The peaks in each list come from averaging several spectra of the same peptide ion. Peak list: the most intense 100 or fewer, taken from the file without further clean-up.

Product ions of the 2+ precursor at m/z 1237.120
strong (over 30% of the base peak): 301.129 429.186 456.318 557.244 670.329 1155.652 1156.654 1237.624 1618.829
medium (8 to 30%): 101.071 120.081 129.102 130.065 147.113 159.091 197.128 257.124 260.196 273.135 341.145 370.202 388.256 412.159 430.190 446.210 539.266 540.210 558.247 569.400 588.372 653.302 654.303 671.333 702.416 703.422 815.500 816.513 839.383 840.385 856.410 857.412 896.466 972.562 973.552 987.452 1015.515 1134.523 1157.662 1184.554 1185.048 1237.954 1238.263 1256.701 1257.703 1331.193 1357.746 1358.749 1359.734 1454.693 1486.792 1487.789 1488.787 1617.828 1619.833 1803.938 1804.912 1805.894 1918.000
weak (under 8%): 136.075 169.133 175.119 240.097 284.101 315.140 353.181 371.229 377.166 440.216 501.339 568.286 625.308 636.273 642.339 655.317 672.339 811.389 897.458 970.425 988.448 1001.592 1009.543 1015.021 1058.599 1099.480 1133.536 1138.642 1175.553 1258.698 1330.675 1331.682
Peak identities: 101.07 imm(Q), 129.10 y1-H2O, 147.11 y1, 159.09 imm(W), 257.12 internal QQ, 260.20 y2, 273.14 a2, 284.10 b2-NH3, 301.13 b2, 315.14 internal WQ, 370.20 internal QQL, 371.23 y3-NH3, 388.26 y3, 412.16 b3-NH3, 429.19 b3, 430.19 b3 13C, 501.34 y4, 557.24 b4, 558.25 b4 13C, 568.29 internal PGWLN, 588.37 y5, 642.34 a5, 653.30 b5-NH3, 654.30 b5-NH3 13C, 655.32 internal PGWLNS, 670.33 b5, 671.33 b5 13C, 672.34 b5 13C2, 702.42 y6, 703.42 y6 13C, 815.50 y7, 816.51 y7 13C, 839.38 b6-NH3, 840.39 b6-NH3 13C, 856.41 b6, 857.41 b6 13C, 970.43 b7-NH3, 987.45 b7, 988.45 b7 13C, 1058.60 y9, 1155.65 y10, 1156.65 y10 13C, 1157.66 y10 13C2, 1256.70 y11, 1257.70 y11 13C, 1258.70 y11 13C2, 1357.75 y12, 1358.75 y12 13C, 1359.73 y12 13C2, 1486.79 y13, 1487.79 y13 13C, 1488.79 y13 13C2, 1617.83 y14, 1618.83 y14 13C, 1619.83 y14 13C2
Assignment: NWQQLWMETTPGWLNSLQLK [99%]
Modified residues: none
Formula: C114H169N29O31S
Matched intensity: 66%
Order not fixed by the main ion series: N1-W2, G12-W13

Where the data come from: Organism(s): Escherichia coli. These are HCD spectra.